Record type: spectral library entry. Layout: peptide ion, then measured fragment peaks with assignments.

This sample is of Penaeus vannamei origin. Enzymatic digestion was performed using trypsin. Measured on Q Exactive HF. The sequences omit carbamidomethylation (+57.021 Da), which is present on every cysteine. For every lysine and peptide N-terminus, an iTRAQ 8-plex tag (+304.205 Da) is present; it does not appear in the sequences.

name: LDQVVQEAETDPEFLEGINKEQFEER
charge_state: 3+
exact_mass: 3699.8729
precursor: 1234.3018
ions:
  101.071: 5  # immonium Q
  102.055: 7  # immonium E
  110.071: 8
  143.101: 19
  143.110: 8
  145.099: 35
  145.108: 6
  163.111: 15
  175.119: 34  # y1
  199.108: 8  # internal PE-CO
  201.087: 12  # internal EA
  201.181: 66
  205.190: 6
  219.192: 39
  219.403: 10
  227.103: 35  # internal PE
  228.134: 9  # internal QV
  244.093: 9  # internal DQ
  253.080: 11
  258.108: 13  # internal QE
  304.162: 30  # y2
  304.224: 7
  305.209: 18
  357.176: 11  # internal VQE
  374.171: 18  # internal PEF
  390.300: 12  # a1
  418.294: 67  # b1
  433.203: 12  # y3
  451.313: 6
  532.321: 6
  533.322: 100  # b2
  558.815: 8
  580.273: 13  # y4
  635.349: 6  # y7^2+
  661.380: 67  # b3
  708.334: 20  # y5
  732.460: 15  # a4
  760.450: 62  # b4
  777.418: 13  # y10^2+
  777.910: 9
  837.373: 16  # y6
  859.516: 53  # b5
  972.014: 6  # y13^2+
  972.514: 10  # y13^2+ isotope
  987.581: 22  # b6
  1076.053: 6  # y15-H2O^2+
  1076.542: 7  # y15-NH3^2+
  1085.059: 62  # y15^2+
  1116.622: 18  # b7
  1187.653: 10  # b8
  1228.963: 6
  1236.092: 6
  1316.685: 9  # b9
  1335.635: 6
  1383.709: 14  # y8
  1515.745: 7  # b11-NH3
  1532.776: 33  # b11
  1553.823: 18  # y10
  1682.850: 8  # y11
  1699.367: 6  # b24^2+
  1699.846: 6
  1864.917: 11
  1951.925: 6
  2169.106: 7  # y15
Certainty: 99%